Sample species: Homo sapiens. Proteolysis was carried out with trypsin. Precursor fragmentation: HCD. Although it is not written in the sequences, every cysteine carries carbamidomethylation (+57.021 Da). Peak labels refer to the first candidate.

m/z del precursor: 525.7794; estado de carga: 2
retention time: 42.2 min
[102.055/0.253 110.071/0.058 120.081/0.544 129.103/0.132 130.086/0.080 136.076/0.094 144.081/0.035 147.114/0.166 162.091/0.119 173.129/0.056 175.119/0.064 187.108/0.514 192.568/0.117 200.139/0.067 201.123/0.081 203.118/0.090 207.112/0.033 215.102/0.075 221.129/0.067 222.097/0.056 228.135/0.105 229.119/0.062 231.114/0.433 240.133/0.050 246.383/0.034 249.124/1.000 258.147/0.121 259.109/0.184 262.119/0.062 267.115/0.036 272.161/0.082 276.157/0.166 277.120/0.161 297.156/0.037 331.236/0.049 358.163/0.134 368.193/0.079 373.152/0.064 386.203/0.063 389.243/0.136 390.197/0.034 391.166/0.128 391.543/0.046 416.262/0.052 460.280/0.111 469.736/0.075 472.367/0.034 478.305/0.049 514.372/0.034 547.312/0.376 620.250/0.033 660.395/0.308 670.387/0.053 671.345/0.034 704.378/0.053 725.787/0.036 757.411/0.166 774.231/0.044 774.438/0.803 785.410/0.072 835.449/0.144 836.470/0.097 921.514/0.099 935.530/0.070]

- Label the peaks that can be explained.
  a2 249.124, y7 774.438, Imm-F 120.081, y5 547.312, y6 660.395, a1 102.055, b2-H2O 259.109, y2 276.157, y7-NH3 757.411, y1 147.114, b2 277.120, y3 389.243, y1-H2O 129.103, b3 391.166, y2-H2O 258.147, y4 460.280, int. NL 228.135, y8 921.514, int. LSA 272.161, int. LS 201.123, y1-NH3 130.086, int. NL-CO 200.139, b3-H2O 373.152, int. NLSA 386.203, int. FN 262.119, int. LS-CO 173.129

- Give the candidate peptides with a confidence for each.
  (+42.01)-SFNLSALEK (almost certain, 99%)